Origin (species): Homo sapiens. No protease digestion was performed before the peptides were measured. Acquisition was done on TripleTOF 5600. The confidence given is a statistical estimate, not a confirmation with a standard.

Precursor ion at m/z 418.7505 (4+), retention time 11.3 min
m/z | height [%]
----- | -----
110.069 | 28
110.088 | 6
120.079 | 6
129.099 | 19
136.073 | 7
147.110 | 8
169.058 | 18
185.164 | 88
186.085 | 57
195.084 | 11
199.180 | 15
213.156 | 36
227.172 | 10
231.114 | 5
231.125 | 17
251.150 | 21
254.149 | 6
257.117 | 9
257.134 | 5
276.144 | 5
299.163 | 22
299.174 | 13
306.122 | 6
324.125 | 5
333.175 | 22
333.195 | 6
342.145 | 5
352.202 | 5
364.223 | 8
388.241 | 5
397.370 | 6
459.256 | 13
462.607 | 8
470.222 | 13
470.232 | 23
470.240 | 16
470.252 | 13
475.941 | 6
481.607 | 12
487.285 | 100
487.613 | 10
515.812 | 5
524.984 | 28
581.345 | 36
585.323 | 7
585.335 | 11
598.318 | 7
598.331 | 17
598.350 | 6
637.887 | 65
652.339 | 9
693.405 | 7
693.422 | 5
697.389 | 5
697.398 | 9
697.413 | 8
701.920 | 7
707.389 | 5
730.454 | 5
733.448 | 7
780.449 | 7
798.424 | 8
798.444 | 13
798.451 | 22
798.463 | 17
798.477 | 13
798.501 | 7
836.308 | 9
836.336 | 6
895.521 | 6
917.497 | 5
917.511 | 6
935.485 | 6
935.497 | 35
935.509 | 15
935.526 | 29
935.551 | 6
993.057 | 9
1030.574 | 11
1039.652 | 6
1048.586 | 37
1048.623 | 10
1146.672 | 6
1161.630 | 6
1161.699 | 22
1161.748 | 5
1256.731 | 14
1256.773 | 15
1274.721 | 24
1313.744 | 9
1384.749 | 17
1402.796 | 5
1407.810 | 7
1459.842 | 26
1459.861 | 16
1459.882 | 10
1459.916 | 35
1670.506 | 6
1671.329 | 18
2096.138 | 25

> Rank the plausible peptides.
VIGQLLLHTVKHGEK
Match probability: 99%

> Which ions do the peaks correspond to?
y(1) (147.110), y(3) (333.175), y(4) (470.232), y(5) (598.331), y(6) (697.398), y(7) (798.444), y(8) (935.509), y(9) (1048.586), y(10) (1161.699), y(10) 2+ (581.345), y(11) (1274.721), y(11) 2+ (637.887), y(12) (1402.796), y(12) 2+ (701.920), y(13) (1459.842), y(13) 3+ (487.285), y(14) 3+ (524.984), b(2) (213.156), y(1)-H2O (129.099), y(7)-H2O (780.449), y(8)-H2O (917.497), y(8)-H2O 2+ (459.256), y(9)-H2O (1030.574), y(9)-H2O 2+ (515.812), y(11)-H2O (1256.731), y(12)-NH3 2+ (693.405), a(2) (185.164), GQ internal (186.085), HG internal (195.084), LL-CO internal (199.180), LL internal (227.172), LH internal (251.150), IGQ internal (299.174), HGE-H2O internal (306.122), HGE internal (324.125), LHT internal (352.202), imm(H) (110.069), y(13) 3+ isotope (487.613)

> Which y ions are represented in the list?
y1, y3, y4, y5, y6, y7, y8, y9, y10, y11, y12, y13 and y14.